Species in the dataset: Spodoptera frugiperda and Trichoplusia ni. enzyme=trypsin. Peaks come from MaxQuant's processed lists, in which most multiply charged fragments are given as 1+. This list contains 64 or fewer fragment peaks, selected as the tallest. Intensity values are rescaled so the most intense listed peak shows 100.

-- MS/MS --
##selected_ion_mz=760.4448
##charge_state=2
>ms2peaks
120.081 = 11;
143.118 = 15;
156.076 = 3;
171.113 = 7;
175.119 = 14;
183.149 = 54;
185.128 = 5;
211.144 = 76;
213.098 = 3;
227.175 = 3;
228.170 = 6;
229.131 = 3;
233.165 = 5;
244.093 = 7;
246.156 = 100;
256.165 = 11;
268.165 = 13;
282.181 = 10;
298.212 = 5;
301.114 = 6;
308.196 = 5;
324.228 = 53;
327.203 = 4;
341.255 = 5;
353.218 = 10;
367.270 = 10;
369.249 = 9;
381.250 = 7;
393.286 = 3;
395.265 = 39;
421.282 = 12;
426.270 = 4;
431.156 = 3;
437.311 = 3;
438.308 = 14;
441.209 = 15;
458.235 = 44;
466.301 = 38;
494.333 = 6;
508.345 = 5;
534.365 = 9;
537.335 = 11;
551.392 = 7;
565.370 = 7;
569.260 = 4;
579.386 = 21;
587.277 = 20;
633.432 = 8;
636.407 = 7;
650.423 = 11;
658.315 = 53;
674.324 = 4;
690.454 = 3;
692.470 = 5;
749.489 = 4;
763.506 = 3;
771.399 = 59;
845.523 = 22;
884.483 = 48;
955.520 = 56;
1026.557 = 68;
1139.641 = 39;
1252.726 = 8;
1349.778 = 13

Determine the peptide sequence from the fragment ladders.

For precursor m/z 760.4448 and charge 2+: neutral mass 1518.875 Da.

Start at 19.018 (water plus a proton) and follow the y series from the C-terminus:
y1 175.119: +156.101 = R
y2 246.156: +71.037 = A
y4 458.235: +212.079 = a mass that would fit D + P
y5 587.277: +129.042 = E
y6 658.315: +71.038 = A
y7 771.399: +113.084 = L/I
y8 884.483: +113.084 = L/I
y9 955.520: +71.037 = A
y10 1026.557: +71.037 = A
y11 1139.641: +113.084 = L/I
y12 1252.726: +113.085 = L/I
y13 1349.778: +97.052 = P
Final y -> MH+: 170.10 = a mass that would fit A + V, or G + L/I

b ladder, read from the N-terminal end, beginning with a proton (1.007):
b2 171.113: +170.106 = a mass that would fit A + V, or G + L/I
b3 268.165: +97.052 = P
b4 381.250: +113.085 = L/I
b5 494.333: +113.083 = L/I
b6 565.370: +71.037 = A
b7 636.407: +71.037 = A
b8 749.489: +113.082 = L/I

Reading, N- to C-terminus: [170.106]PLLAALLAE[212.079]AR (unresolved stretches are given as masses). Any L could be I.

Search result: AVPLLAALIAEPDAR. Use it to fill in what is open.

Gap 170.106 -> AV (170.106)
Gap 212.079 -> PD (212.080)
Peptide mass: 1518.877 Da (calculated).

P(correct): 99%
Peak labels:
y1	175.119
y2	246.156
y4	458.235
y5	587.277
y6	658.315
y7	771.399
y8	884.483
y9	955.520
y10	1026.557
y11	1139.641
y12	1252.726
y13	1349.778
b2	171.113
b3	268.165
b4	381.250
b5	494.333
b6	565.370
b7	636.407
b8	749.489
y2-NH3	229.131
y4-NH3	441.209
a2	143.118
int. PL-CO	183.149
int. LA	185.128
int. PL	211.144
int. LL	227.175
int. LAA	256.165
int. LLA	298.212
int. PLL	324.228
int. LLAA	369.249
int. PLLA	395.265
int. PLLAA	466.301
int. PLLAAL	579.386